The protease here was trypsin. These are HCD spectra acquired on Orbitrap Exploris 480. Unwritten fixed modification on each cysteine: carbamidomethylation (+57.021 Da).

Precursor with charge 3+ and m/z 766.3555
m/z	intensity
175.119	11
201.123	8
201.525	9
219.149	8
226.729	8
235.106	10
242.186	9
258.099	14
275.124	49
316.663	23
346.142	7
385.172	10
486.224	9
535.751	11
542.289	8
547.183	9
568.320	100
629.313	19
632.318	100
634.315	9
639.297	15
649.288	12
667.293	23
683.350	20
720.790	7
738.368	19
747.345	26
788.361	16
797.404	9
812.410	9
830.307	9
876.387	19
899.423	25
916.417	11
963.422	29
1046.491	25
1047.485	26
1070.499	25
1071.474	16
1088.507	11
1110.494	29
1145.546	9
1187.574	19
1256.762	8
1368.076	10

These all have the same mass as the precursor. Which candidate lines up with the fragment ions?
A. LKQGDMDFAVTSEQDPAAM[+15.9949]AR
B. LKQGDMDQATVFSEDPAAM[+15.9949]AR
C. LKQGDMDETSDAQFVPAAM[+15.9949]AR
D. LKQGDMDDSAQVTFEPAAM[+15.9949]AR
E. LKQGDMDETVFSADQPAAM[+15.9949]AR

Selected: B, LKQGDMDQATVFSEDPAAM[+15.9949]AR. b and y ion matches: 7 for A, 13 for B, 6 for C, 6 for D and 6 for E.

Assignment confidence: high, 99%
Peak identities: {"y1": 175.119, "internal TV": 201.123, "internal FS": 235.106, "b2": 242.186, "y6^2+": 316.663, "b10-H2O^2+": 535.751, "b5": 542.289, "y6-CH4SO": 568.320, "y6": 632.318, "y7-CH4SO": 683.350, "y7": 747.345, "b7": 788.361, "y8": 876.387, "y9-CH4SO": 899.423, "b8": 916.417, "y9": 963.422, "y10-CH4SO": 1046.491, "y10-CH4SO isotope": 1047.485, "b10-H2O": 1070.499, "b10-NH3": 1071.474, "b10": 1088.507, "y10": 1110.494, "b11": 1187.574}